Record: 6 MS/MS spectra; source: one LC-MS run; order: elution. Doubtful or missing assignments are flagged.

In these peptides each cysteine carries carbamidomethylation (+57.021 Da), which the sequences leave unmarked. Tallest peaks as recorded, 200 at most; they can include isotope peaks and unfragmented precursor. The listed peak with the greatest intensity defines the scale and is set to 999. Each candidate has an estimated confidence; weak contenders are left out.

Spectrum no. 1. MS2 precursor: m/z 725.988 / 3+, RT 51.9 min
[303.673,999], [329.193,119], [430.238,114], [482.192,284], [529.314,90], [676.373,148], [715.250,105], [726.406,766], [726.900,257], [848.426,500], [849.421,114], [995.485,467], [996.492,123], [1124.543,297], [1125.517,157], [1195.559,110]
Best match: M(ox)RQSCSNTAEFGDFVTGPR
Assignment confidence: high, 90%
Modified residues: oxidation on M1
Intensity explained: 48%
Cleavages seen: 8 of 18
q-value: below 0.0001
Peak annotations:
- 329.193: y3
- 430.238: y4
- 482.192: b8-H2O^2
- 529.314: y5
- 676.373: y6
- 848.426: y8
- 995.485: y9
- 996.492: y9 iso1
- 1124.543: y10
- 1195.559: y11

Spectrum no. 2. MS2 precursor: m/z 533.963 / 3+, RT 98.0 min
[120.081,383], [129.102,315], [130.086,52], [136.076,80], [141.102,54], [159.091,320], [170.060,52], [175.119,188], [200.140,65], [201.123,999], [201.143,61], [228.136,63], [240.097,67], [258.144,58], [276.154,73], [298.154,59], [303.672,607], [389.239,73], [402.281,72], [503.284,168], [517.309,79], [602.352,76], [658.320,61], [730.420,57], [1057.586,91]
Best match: DIWKDINLVNLEK
Assignment confidence: very high, 99%
Modified residues: none
Intensity explained: 58%
Cleavages seen: 6 of 12
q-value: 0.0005
Peak annotations:
- 129.102: y1-H2O
- 130.086: y1-NH3
- 159.091: imm(W)
- 200.140: IN-CO internal
- 201.123: a2
- 228.136: IN internal
- 258.144: y2-H2O
- 276.154: y2
- 389.239: y3
- 503.284: y4
- 602.352: y5
- 658.320: b5
- 1057.586: y9

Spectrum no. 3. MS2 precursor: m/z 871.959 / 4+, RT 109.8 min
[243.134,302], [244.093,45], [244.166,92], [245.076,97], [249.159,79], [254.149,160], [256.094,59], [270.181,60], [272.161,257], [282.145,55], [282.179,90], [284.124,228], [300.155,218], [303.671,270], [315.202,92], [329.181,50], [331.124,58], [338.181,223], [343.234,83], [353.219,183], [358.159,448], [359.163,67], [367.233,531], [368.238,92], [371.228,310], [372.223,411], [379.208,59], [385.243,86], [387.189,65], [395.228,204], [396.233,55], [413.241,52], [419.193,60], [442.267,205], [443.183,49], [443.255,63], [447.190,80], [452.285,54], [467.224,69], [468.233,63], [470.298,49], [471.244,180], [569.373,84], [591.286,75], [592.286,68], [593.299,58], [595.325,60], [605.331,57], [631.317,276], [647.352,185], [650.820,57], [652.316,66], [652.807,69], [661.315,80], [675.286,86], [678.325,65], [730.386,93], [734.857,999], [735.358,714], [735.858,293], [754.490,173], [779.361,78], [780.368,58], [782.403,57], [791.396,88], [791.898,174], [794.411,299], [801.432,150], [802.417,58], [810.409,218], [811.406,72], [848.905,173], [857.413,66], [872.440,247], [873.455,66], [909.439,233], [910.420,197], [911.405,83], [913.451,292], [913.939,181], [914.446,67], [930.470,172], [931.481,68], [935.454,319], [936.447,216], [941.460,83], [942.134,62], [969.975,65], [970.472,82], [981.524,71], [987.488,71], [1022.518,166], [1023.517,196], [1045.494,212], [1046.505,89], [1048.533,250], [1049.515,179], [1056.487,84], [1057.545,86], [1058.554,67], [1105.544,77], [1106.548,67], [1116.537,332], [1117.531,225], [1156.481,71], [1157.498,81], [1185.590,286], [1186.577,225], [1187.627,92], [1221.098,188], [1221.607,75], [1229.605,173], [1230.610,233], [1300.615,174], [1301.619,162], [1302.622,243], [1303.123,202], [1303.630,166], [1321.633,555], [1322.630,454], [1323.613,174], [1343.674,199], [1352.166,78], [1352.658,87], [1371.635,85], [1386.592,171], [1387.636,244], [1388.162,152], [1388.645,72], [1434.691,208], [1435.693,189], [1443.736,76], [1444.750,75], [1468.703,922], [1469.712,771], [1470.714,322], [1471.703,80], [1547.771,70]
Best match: ELGIVTVAVYSEADKESLHTLLADEAVCVGPAK
Assignment confidence: high, 90%
Modified residues: only the fixed ones
Intensity explained: 18%
Cleavages seen: 13 of 32
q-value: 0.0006
Peak annotations:
- 243.134: b2
- 272.161: a3
- 282.145: b3-H2O
- 300.155: b3
- 315.202: y3
- 372.223: y4
- 385.243: a4
- 395.228: b4-H2O
- 396.233: b4-H2O iso1
- 413.241: b4
- 631.317: y6
- 730.386: y7
- 782.403: y15-NH3^2
- 801.432: y8
- 913.451: y9-NH3
- 914.446: y9-NH3 iso1
- 930.470: y9
- 931.481: y9 iso1
- 1045.494: y10
- 1046.505: y10 iso1
- 1057.545: b30^3
- 1116.537: y11
- 1229.605: y12
- 1230.610: y12 iso1
- 1443.736: y14
- 1444.750: y14 iso1

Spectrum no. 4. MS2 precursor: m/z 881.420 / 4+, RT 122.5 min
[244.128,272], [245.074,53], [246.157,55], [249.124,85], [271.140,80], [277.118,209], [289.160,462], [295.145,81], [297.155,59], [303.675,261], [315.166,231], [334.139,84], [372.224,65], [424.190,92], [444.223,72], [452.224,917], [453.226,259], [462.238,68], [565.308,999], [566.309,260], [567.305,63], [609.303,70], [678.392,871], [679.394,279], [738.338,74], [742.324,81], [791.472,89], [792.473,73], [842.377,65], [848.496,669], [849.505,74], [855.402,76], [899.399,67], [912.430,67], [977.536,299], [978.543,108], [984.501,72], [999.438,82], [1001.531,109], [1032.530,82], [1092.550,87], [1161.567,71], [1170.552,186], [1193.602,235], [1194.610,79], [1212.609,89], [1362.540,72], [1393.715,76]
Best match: TAAAFFEFEGLPAYHTGDLGSM(ox)TDEGLLLYGGR
Assignment confidence: high, 90%
Modified residues: oxidation on M22
Intensity explained: 80%
Cleavages seen: 14 of 32
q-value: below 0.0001
Peak annotations:
- 244.128: b3
- 245.074: DE internal
- 249.124: FE-CO internal
- 277.118: FE internal
- 289.160: y3
- 295.145: FF internal
- 297.155: b4-H2O
- 315.166: b4
- 334.139: FEG internal
- 444.223: b5-H2O
- 452.224: y4
- 453.226: y4 iso1
- 462.238: b5
- 565.308: y5
- 566.309: y5 iso1
- 609.303: b6
- 678.392: y6
- 679.394: y6 iso1
- 738.338: b7
- 791.472: y7
- 792.473: y7 iso1
- 848.496: y8
- 849.505: y8 iso1
- 977.536: y9
- 978.543: y9 iso1
- 1092.550: y10
- 1193.602: y11
- 1194.610: y11 iso1

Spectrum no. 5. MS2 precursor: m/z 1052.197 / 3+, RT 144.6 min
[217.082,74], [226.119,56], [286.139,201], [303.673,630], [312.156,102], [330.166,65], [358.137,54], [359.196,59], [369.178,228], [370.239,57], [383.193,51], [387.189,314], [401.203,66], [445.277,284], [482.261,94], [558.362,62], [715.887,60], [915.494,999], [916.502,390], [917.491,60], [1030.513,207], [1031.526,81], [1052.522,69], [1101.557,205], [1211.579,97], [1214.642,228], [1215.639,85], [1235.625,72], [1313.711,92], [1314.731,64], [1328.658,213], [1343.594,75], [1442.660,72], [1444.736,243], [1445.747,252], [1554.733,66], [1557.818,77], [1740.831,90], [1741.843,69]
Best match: AVDTLGEEAAAVFDAHLMVLADPEMIGQIK
Assignment confidence: high, 90%
Modified residues: none
Intensity explained: 69%
Cleavages seen: 11 of 29
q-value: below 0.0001
Peak annotations:
- 217.082: DT internal
- 286.139: b3
- 312.156: DTL-H2O internal
- 330.166: DTL internal
- 369.178: b4-H2O
- 387.189: b4
- 401.203: TLGE internal
- 445.277: y4
- 482.261: b5-H2O
- 558.362: y5
- 915.494: y8
- 916.502: y8 iso1
- 1030.513: y9
- 1101.557: y10
- 1214.642: y11
- 1215.639: y11 iso1
- 1313.711: y12
- 1442.660: b15-H2O
- 1444.736: y13
- 1445.747: y13 iso1
- 1557.818: y14

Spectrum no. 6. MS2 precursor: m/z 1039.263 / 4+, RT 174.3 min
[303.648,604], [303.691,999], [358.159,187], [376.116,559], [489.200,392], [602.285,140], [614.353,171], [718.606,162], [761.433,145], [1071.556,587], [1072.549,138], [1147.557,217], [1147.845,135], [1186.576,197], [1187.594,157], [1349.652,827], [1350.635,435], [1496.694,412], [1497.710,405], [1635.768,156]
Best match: LIMDEIVADSNLIYRDLVFGNEHFYDYFFAASPIR
Assignment confidence: low, 60%
Peak annotations:
- 358.159: DEI internal
- 376.116: MDE internal
- 489.200: IMDE internal
- 602.285: b5
- 614.353: y6
- 761.433: y7
- 1071.556: y9
- 1186.576: y10
- 1349.652: y11
- 1496.694: y12

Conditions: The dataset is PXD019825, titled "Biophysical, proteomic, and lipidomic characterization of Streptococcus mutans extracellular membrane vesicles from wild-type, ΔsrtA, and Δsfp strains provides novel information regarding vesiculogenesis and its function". This one is from Streptococcus mutans serotype C. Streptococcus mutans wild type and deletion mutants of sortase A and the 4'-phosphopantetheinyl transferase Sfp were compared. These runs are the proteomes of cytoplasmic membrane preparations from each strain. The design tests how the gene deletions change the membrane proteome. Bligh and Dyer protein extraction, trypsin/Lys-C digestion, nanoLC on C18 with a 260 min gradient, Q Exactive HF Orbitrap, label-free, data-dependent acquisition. Sample conditions: material: cytoplasmic membrane; medium: Terleckyj defined medium; genotype: wild type. Proteins were cut into peptides with trypsin. The instrument in this experiment was Q Exactive HF.